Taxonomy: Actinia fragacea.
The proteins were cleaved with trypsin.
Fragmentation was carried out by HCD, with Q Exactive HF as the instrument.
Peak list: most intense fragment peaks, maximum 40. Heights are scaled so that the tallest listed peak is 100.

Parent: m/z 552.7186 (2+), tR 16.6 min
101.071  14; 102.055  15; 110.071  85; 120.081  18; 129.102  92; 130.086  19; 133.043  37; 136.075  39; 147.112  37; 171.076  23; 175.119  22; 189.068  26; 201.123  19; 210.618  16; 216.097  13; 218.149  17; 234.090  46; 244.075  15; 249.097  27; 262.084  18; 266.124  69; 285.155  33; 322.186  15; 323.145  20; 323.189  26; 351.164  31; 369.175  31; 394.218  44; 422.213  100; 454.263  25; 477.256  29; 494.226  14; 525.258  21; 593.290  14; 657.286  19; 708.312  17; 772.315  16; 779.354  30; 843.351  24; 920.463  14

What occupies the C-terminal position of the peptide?
The residue is lysine (K).

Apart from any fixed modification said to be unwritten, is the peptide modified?
Yes, namely carbamidomethylation on C1 and oxidation on M6.

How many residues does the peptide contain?
The peptide is 9 residues long.

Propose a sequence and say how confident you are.
C(cam)TADYM(ox)EAK [high]

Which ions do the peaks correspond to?
y(1) 147.112
y(2) 218.149
y(4) 494.226
y(5) 657.286
y(6) 772.315
y(7) 843.351
b(2) 262.084
y(1)-H2O 129.102
y(1)-NH3 130.086
y(2)-NH3 201.123
y(5)-CH4SO 593.290
y(6)-CH4SO 708.312
y(7)-CH4SO 779.354
b(2)-H2O 244.075
a(1) 133.043
a(2) 234.090
imm E 102.055
imm Y 136.075

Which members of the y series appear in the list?
y1, y2, y4, y5, y6 and y7.

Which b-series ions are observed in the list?
b2.

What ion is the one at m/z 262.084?
You are looking at b(2) at m/z 262.084, which corresponds to the first 2 residues (CT), charge 1+.